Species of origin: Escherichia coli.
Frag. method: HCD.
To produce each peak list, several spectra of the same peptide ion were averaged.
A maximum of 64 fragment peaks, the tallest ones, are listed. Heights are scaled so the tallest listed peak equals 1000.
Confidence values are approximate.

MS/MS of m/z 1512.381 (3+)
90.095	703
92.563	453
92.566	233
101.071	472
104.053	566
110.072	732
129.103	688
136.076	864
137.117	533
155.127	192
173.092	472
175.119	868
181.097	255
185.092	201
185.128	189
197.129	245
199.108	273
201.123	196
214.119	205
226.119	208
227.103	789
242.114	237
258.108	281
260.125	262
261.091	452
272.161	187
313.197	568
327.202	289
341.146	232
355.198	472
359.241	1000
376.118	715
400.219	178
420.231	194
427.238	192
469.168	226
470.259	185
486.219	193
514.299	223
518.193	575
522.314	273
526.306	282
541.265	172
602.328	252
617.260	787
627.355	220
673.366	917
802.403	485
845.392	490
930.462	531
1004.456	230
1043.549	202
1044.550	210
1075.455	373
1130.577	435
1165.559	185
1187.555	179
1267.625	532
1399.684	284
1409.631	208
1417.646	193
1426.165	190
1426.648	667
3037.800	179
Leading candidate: AAMEDVLKVQDQNQIPELN(+0.98)VYQC(+57.02)GTYQMHSLQEAQDIAR
P(correct): 55%
Next best: AAMEDVLKVQDQN(+0.98)QIPELNVYQC(+57.02)GTYQMHSLQEAQDIAR 30%
Localization is not certain.
Assigned peaks, assuming the first: {"359.241": "y3", "673.366": "y6", "175.119": "y1", "136.076": "imm(Y)", "227.103": "internal PE", "617.260": "b6", "110.072": "imm(H)", "376.118": "internal MED", "1426.648": "y24²⁺", "518.193": "b5", "104.053": "imm(M)", "1267.625": "y11", "930.462": "y8", "845.392": "y14²⁺", "802.403": "y7", "101.071": "imm(Q)", "261.091": "internal ME", "1130.577": "y10", "258.108": "internal QE", "199.108": "internal PE-CO", "602.328": "y5", "1004.456": "y17²⁺", "1044.550": "y9+i", "1043.549": "y9", "201.123": "internal SL", "1417.646": "y24-H2O²⁺", "185.128": "internal IA", "470.259": "b9-H2O²⁺"}